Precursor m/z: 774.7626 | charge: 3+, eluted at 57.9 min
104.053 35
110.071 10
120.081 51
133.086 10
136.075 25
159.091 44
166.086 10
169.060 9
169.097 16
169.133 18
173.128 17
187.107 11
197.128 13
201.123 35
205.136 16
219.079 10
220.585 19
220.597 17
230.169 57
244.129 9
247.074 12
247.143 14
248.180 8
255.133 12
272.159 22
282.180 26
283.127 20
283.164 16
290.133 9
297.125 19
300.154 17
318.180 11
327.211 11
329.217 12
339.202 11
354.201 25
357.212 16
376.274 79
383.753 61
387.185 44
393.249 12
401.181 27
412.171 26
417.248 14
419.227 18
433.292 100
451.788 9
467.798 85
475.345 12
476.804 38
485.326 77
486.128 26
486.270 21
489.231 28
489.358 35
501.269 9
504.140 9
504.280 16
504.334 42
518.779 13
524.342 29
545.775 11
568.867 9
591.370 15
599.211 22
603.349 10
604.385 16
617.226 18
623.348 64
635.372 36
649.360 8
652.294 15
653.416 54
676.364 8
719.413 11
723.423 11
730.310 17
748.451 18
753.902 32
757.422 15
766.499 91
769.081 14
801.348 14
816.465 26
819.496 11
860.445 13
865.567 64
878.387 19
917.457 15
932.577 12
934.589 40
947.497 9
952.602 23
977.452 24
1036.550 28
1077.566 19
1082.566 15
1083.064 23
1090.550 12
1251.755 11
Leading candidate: (tmt)-DLSK(tmt)PMDFNPDDIK(tmt), 99%
Calculated mass: 2321.2546 Da
Intensity explained: 19%
Backbone bonds with an ion: 7 of 13
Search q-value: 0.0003
Protein: Periplasmic [NiFe] hydrogenase large subunit (DQK91_07035, A0A6P1ZIP9)
Measured neutral mass: 2321.266 Da
Annotated peaks: 376.274: y1, 623.348: b7++, 230.169: whole tag, 120.081: immonium F, 104.053: immonium M, 489.358: y2, 753.902: b9++, 816.465: y5, 1077.566: y7, 604.385: y3, 917.457: b12++, 769.081: parent-NH3+++, 719.413: y4, 451.788: b4++

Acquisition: The material is from Oceanidesulfovibrio marinus. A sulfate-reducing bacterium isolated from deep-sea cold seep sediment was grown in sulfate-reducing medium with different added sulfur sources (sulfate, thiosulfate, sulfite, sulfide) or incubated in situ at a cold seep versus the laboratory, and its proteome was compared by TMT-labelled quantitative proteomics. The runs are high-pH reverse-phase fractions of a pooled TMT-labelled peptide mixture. Recorded for this sample: run type: fraction series; strain: CS1; material: cells. The sample was digested using trypsin. Tandem mass spectra were obtained on Q Exactive Plus by means of HCD fragmentation.